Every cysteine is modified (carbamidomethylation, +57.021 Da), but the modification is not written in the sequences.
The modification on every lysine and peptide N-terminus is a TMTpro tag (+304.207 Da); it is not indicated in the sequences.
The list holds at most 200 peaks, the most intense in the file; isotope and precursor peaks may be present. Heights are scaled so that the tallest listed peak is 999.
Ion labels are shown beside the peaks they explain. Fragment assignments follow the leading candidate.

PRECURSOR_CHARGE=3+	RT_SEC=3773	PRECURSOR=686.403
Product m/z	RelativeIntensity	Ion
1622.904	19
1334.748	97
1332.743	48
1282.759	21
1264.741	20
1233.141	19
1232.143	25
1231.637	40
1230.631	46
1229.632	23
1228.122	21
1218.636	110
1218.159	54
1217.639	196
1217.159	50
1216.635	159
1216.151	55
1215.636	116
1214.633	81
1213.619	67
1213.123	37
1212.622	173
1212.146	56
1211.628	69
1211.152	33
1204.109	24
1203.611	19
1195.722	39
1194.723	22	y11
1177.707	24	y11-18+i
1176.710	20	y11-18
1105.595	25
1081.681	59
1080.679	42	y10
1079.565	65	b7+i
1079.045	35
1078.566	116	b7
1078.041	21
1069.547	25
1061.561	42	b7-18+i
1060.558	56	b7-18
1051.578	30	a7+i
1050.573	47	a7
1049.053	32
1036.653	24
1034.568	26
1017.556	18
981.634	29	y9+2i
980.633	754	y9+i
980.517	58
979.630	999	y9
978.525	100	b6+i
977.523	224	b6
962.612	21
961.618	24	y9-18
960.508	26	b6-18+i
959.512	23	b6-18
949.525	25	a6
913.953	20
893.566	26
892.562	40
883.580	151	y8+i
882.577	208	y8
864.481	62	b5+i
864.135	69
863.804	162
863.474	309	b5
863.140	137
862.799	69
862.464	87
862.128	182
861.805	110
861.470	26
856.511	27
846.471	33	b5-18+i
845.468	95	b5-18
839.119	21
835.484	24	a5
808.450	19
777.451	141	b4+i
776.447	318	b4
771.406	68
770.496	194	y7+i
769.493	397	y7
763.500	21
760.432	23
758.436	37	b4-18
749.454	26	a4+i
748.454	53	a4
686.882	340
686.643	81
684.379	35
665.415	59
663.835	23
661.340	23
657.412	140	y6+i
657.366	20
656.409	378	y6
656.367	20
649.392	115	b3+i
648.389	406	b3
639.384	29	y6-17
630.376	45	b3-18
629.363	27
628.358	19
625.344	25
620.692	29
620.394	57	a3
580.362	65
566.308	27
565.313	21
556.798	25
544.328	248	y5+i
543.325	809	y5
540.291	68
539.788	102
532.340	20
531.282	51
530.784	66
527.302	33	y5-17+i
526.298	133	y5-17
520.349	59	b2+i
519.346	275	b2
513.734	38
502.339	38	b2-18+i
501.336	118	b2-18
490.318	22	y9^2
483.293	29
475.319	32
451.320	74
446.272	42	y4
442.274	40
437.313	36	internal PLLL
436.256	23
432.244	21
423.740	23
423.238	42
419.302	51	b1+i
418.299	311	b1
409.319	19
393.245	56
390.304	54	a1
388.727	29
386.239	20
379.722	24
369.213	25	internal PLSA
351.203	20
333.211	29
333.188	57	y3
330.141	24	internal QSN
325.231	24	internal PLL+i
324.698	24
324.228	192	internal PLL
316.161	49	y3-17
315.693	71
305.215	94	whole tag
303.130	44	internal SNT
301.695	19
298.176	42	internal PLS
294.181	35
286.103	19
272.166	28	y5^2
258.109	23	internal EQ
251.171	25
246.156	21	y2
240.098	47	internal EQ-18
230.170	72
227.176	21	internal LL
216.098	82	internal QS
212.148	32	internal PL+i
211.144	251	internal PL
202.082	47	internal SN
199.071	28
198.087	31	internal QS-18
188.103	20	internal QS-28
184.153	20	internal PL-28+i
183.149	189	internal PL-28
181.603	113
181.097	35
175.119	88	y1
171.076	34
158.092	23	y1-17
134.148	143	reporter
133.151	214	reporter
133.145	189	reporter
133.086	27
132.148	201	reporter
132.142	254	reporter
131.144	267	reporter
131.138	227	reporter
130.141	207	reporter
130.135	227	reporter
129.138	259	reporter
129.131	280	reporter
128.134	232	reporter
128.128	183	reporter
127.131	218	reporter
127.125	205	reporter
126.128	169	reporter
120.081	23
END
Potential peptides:
#1 LTEQSNTPLLLPLSAR [almost certain, 99%]
Modifications: only the fixed ones | Elemental formula: C85[13C]7H158N22[15N]2O28 | Bond coverage: 15 of 15 | Protein's organism: Mus musculus | Observed mass: 2056.187 Da | Order taken from the database: none

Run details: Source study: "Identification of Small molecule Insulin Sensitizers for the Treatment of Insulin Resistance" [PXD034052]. The sample was prepared from Mus musculus. Sample conditions: multiplex: pooled TMTpro-16plex channels of mixed experimental conditions. Protease used: trypsin. Instrument: Orbitrap Eclipse; fragmentation: HCD.